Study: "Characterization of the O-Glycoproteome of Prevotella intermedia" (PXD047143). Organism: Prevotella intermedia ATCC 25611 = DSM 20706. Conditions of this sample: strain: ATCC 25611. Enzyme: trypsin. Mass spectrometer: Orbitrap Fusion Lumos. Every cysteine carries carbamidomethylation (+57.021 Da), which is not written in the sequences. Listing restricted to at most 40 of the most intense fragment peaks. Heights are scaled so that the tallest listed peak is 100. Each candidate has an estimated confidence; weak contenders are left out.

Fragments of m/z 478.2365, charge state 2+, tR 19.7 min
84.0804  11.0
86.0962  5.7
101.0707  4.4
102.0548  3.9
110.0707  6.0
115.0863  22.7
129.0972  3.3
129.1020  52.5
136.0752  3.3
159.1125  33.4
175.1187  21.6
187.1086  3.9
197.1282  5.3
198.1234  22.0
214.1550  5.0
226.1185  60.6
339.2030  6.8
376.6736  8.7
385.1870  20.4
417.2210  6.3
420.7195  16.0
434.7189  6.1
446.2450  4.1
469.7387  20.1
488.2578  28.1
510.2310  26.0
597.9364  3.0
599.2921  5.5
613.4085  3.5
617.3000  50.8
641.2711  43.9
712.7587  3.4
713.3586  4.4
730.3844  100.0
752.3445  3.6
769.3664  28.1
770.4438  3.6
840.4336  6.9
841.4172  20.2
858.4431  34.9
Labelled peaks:
- 175.1187: y1 +R
- 510.2310: y4 +GYD
- 641.2711: y5 +M
- 769.3664: y6 +K
- 385.1870: y6(2+)
- 434.7189: y7(2+) +V
- 187.1086: b2 +SV
- 446.2450: b4 +KM
- 752.3445: y6-NH3
- 376.6736: y6-NH3(2+)
- 159.1125: a2
- 84.0804: immonium K-NH3
- 136.0752: immonium Y
Rank 1: SVKMGYDR - very high
Mods: none | Molecular formula: C40H66N12O13S | Calculated mass: 954.4593 Da | Precursor mass error: -0.9 ppm | Cleavages seen: 5 of 7 | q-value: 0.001 | Residues whose order the peaks leave open: G5-D7